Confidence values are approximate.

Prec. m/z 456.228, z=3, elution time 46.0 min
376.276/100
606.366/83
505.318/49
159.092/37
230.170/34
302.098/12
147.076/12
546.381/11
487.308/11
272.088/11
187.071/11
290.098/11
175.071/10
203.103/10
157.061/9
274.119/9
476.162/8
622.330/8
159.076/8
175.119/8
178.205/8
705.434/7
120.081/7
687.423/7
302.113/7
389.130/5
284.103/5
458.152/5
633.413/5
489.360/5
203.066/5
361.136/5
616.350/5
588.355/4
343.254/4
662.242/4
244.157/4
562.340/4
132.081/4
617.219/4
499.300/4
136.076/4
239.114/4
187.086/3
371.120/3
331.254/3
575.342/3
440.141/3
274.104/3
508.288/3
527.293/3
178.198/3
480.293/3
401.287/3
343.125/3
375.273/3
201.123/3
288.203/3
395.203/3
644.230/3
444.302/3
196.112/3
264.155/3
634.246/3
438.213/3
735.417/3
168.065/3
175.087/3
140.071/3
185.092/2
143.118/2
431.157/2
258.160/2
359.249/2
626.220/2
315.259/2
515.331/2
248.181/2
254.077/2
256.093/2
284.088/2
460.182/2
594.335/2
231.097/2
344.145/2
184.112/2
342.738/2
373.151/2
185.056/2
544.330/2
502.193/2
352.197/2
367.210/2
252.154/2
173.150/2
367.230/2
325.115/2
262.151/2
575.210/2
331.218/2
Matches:
* SSDADWVTEK[+229.1629] | 0.99
Chemical formula: C56[13C]4H92N13[15N]O22
Monoisotopic mass: 1365.6615 Da
Intensity explained: 71%
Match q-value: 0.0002
Neutral mass: 1365.662 Da
Stretches of unproven order: none
What each peak is: a2+ = 147.076, b2-H2O+ = 157.061, DA-CO internal = 159.076, W immonium = 159.092, b2+ = 175.071, SD-H2O internal = 185.056, DA internal = 187.071, VT internal = 201.123, SD internal = 203.066, TE-CO internal = 203.103, whole tag = 230.170, TE internal = 231.097, y2-H2O++ = 244.157, SDA-H2O internal = 256.093, b3-H2O+ = 272.088, SDA internal = 274.104, DW-CO internal = 274.119, b3+ = 290.098, DAD internal = 302.098, DW internal = 302.113, b4-H2O+ = 343.125, y1-NH3+ = 359.249, b4+ = 361.136, ADW internal = 373.151, y1+ = 376.276, SDAD internal = 389.130, b5-H2O+ = 458.152, b5+ = 476.162, y2-H2O+ = 487.308, y2+ = 505.318, y3-H2O+ = 588.355, y3+ = 606.366, a6+ = 634.246, b6-H2O+ = 644.230, b6+ = 662.242, y4-H2O+ = 687.423, y4+ = 705.434

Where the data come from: organism=Mus musculus. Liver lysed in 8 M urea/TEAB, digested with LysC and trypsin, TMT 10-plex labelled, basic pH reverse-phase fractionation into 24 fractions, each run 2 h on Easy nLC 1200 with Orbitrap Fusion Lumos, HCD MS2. Conditions of this sample: run type: fraction series; material: liver; genotype: Hlcs floxed; time: 24 h fasted; tmt mix: eGFP-injected control and iCre-injected Hlcs liver knockout; fraction: 3. Proteins were cut into peptides with trypsin. Mass spectrometer Orbitrap Fusion Lumos, fragmentation HCD.